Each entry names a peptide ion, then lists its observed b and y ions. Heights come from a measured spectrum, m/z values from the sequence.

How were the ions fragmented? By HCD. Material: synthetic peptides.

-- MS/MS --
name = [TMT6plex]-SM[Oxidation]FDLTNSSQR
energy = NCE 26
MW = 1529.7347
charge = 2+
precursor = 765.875
m/z  Intensity  annotation
175.119  20  y1
317.202  10  b1
726.333  60  b4
805.416  100  y7
839.417  10  b5
940.465  10  b6
1067.512  10  y9
1356.630  10  b10

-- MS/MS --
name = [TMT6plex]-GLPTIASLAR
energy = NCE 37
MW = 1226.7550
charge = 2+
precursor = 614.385
m/z  Intensity  annotation
175.119  58  y1
246.156  6  y2
287.192  55  b1
359.240  3  y3
400.276  74  b2
414.751  3  y8²⁺
446.272  4  y4
497.328  2  b3
517.309  10  y5
598.376  36  b4
630.393  6  y6
711.460  25  b5
731.441  6  y7
782.497  19  b6
828.494  100  y8
869.529  31  b7
941.578  9  y9
982.613  12  b8
1053.651  16  b9

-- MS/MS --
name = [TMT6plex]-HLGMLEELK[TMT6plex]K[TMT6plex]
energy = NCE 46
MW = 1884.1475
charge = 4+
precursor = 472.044
m/z  Intensity  annotation
184.118  8  b1²⁺
240.660  8  b2²⁺
269.171  30  b3²⁺
334.691  1  b4²⁺
367.229  100  b1
376.276  20  y1
423.812  9  y3²⁺
480.313  18  b2
488.334  12  y4²⁺
537.335  63  b3
552.855  12  y5²⁺
609.397  3  y6²⁺
668.375  13  b4

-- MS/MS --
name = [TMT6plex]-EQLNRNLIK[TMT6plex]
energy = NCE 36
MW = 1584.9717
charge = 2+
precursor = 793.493
m/z  Intensity  annotation
359.213  34  b1
376.276  100  y1
436.798  5  y5²⁺
487.271  25  b2
489.360  22  y2
492.775  4  b6²⁺
493.819  2  y6²⁺
549.317  11  b7²⁺
600.355  14  b3
602.444  13  y3
605.859  17  b8²⁺
614.390  60  y8²⁺
714.398  14  b4
716.487  24  y4
870.500  15  b5
872.588  4  y5
984.542  11  b6
986.631  8  y6
1097.626  12  b7
1099.715  3  y7
1210.711  36  b8
1227.773  18  y8

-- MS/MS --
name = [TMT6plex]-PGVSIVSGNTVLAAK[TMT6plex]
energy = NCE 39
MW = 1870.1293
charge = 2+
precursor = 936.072
m/z  Intensity  annotation
376.276  100  y1
384.244  44  b2
447.313  51  y2
483.313  50  b3
518.350  53  y3
570.345  74  b4
631.434  36  y4
683.429  50  b5
730.502  9  y5
782.497  47  b6
831.550  6  y6
869.529  15  b7
926.551  10  b8
945.593  4  y7
1002.615  9  y8
1040.594  10  b9
1089.646  20  y9
1141.641  14  b10
1188.715  9  y10
1240.710  10  b11
1353.794  7  b12
1388.831  7  y12

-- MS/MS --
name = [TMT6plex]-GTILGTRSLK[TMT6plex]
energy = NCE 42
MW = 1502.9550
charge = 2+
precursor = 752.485
m/z  Intensity  annotation
287.192  43  b1
376.276  100  y1
388.239  100  b2
445.785  4  y6²⁺
464.793  17  b7²⁺
489.360  28  y2
501.323  87  b3
502.327  17  y7²⁺
508.309  13  b8²⁺
564.851  6  b9²⁺
576.392  47  y3
614.407  53  b4
671.429  26  b5
732.493  4  y4
772.477  13  b6
890.562  23  y6
928.578  21  b7
1003.646  19  y7
1116.730  6  y8
1128.694  6  b9
1217.778  6  y9

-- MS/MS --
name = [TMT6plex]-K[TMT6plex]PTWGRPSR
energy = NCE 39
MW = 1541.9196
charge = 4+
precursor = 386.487
m/z  Intensity  annotation
175.119  62  y1
180.106  11  y3²⁺
258.156  5  y4²⁺
262.151  20  y2
286.667  5  y5²⁺
294.218  58  b1²⁺
342.744  6  b2²⁺
359.204  100  y3
379.706  14  y6²⁺
393.268  44  b3²⁺
395.582  6  b6³⁺
430.230  12  y7²⁺
456.943  13  b8³⁺
478.757  68  y8²⁺
486.308  6  b4²⁺
514.818  12  b5²⁺
572.326  4  y5
587.428  7  b1
758.406  3  y6
859.453  2  y7
956.506  7  y8

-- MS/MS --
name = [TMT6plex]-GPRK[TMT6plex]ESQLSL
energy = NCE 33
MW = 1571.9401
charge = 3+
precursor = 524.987
m/z  Intensity  annotation
132.102  58  y1
219.134  100  y2
270.676  8  b3²⁺
513.827  25  b5²⁺
557.343  17  b6²⁺
621.372  42  b7²⁺
643.885  8  y9²⁺
677.914  50  b8²⁺
721.430  33  b9²⁺

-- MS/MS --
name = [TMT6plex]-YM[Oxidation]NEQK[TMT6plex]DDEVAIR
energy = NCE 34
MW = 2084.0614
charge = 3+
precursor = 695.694
m/z  Intensity  annotation
175.119  100  y1
288.203  5  y2
359.240  8  y3
393.234  23  b1
458.309  30  y4
540.269  4  b2
587.351  57  y5
587.835  8  y8²⁺
634.839  6  b6²⁺
651.864  29  y9²⁺
654.312  2  b3
692.353  19  b7²⁺
702.378  31  y6
716.386  5  y10²⁺
749.866  20  b8²⁺
773.407  11  y11²⁺
814.387  16  b9²⁺
817.405  6  y7
846.925  3  y12²⁺
863.922  9  b10²⁺
899.440  17  b11²⁺
955.982  8  b12²⁺

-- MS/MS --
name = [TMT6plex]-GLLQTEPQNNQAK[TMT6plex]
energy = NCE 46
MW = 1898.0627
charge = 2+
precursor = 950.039
m/z  Intensity  annotation
287.192  99  b1
376.276  28  y1
400.276  100  b2
447.313  19  y2
513.360  52  b3
575.371  6  y3
641.418  40  b4
689.414  4  y4
742.466  10  b5
803.457  3  y5
871.509  7  b6
931.516  1  y6
1028.569  3  y7

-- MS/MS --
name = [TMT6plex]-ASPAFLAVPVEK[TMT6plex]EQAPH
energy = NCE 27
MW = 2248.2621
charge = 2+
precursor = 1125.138
m/z  Intensity  annotation
156.077  4  y1
253.130  9  y2
301.207  8  b1
324.167  4  y3
388.239  20  b2
452.225  3  y4
556.329  6  b4
581.268  3  y5
703.398  13  b5
816.482  14  b6
887.519  25  b7
899.529  10  b13²⁺
931.522  8  y15²⁺
938.526  7  y6
963.559  24  b14²⁺
975.038  4  y16²⁺
986.587  60  b8
999.077  100  b15²⁺
1047.604  12  b16²⁺
1067.568  3  y7
1182.708  2  b10
1263.689  56  y9
1311.751  3  b11
1362.758  8  y10
1433.795  8  y11
1546.879  6  y12
1862.037  3  y15

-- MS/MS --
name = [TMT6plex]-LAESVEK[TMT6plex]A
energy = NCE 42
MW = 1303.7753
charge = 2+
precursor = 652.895
m/z  Intensity  annotation
343.254  100  b1
414.291  53  b2
447.313  79  y2
543.334  65  b3
576.355  40  y3
608.371  24  b7²⁺
630.366  67  b4
675.424  16  y4
729.434  43  b5
762.456  40  y5
858.477  53  b6
891.498  31  y6
962.536  54  y7

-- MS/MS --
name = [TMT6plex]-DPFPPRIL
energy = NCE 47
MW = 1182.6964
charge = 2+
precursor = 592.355
m/z  Intensity  annotation
132.102  3  y1
245.186  2  y2
345.197  100  b1
401.287  3  y3
442.250  39  b2
470.266  5  b6²⁺
498.340  12  y4
589.318  80  b3
595.393  30  y5
686.371  2  b4
742.461  5  y6
839.514  85  y7

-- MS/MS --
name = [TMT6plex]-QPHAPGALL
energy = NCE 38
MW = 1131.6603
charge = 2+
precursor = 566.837
m/z  Intensity  annotation
132.102  3  y1
245.186  11  y2
316.223  1  y3
332.192  87  b4²⁺
358.229  95  b1
373.245  1  y4
380.719  9  b5²⁺
409.230  100  b6²⁺
444.748  73  b7²⁺
455.282  10  b2
470.297  30  y5
501.290  7  b8²⁺
541.334  4  y6
592.340  86  b3
663.378  91  b4
775.446  2  y8
817.452  3  b6
888.489  6  b7